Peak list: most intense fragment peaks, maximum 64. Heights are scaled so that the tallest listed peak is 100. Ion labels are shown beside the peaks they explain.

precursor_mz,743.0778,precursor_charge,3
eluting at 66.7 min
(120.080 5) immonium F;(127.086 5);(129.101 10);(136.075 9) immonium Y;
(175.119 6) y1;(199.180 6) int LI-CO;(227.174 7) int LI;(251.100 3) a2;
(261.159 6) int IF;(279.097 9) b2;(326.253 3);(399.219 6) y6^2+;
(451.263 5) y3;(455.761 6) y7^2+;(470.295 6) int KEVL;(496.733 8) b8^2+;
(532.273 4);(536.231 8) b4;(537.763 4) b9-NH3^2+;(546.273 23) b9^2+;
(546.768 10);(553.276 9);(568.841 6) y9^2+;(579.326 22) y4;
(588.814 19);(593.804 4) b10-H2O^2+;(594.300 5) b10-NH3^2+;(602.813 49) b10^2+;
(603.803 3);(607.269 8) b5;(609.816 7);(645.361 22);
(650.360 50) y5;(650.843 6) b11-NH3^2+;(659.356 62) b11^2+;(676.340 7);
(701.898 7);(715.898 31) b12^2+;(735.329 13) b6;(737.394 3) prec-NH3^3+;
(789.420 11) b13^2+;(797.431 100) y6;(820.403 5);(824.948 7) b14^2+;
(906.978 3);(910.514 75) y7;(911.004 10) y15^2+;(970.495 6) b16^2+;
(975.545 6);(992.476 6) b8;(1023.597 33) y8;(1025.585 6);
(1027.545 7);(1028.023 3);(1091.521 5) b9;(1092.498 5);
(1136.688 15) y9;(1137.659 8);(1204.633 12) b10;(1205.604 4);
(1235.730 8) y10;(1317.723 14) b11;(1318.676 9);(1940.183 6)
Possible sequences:
#1 YDKEAQKEVLIIFAQYLR - 99%
Mods: none
Theoretical neutral mass: 2226.2049 Da
Bond coverage: 15 of 17
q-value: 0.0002
Species: Schizosaccharomyces pombe
Residues the ladder does not order: Y1-D2, K7-E8

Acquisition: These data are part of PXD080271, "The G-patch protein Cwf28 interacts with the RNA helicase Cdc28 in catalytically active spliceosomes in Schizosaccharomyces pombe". The sample comes from Schizosaccharomyces pombe. The sample: strain: h- cwf28-TAP::KanMX4; genotype: Cwf28 C-terminally TAP-tagged; material: tandem affinity purification eluate from cells; treatment: bait: Cwf28-TAP; medium: YE + 5S, 32 °C; extract: tandem affinity purification, tryptic digest. The sample was digested using trypsin. Run on LTQ Orbitrap Elite, fragmented with HCD.